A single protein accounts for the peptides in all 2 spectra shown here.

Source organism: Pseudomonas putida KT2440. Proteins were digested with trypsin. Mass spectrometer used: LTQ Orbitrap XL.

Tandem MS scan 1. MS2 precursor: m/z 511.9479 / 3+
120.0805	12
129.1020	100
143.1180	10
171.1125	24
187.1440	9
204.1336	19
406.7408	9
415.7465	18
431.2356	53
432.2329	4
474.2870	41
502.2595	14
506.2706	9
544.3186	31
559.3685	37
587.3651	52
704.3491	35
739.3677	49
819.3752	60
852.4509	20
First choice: RVAFIKDC[Carbamidomethyl]LANAR (confident)
Peak identities: 431.24: y4+, 544.32: y5+ +L, 704.35: y6+ +C[Carbamidomethyl], 819.38: y7+ +D, 587.37: b5+, 415.75: b7++ +KD, 120.08: b2-NH3++, 406.74: b7-H2O++, 559.37: a5+, 506.27: parent-NH3+++, 143.12: int VA-CO, 171.11: int VA

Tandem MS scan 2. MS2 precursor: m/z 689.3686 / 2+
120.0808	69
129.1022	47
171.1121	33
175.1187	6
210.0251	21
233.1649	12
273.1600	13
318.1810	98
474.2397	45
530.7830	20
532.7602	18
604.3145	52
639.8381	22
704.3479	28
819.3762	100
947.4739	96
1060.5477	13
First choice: VAFIKDC[Carbamidomethyl]LANAR (confident)
Peak identities: 175.12: y1+ +R, 704.35: y6+, 819.38: y7+ +D, 947.47: y8+ +K, 474.24: y8++, 1060.55: y9+ +I, 530.78: y9++, 604.31: y10++ +F, 639.84: y11++ +A, 171.11: b2+ +VA, 318.18: b3+ +F, 120.08: imm. F

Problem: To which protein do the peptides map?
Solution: NH(3)-dependent NAD(+) synthetase (nadE, Q88DF6).

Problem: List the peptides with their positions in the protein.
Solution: RVAFIKDCLANAR (31-43), VAFIKDCLANAR (32-43).

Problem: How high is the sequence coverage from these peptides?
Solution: A total of 13 of 275 residues (5%).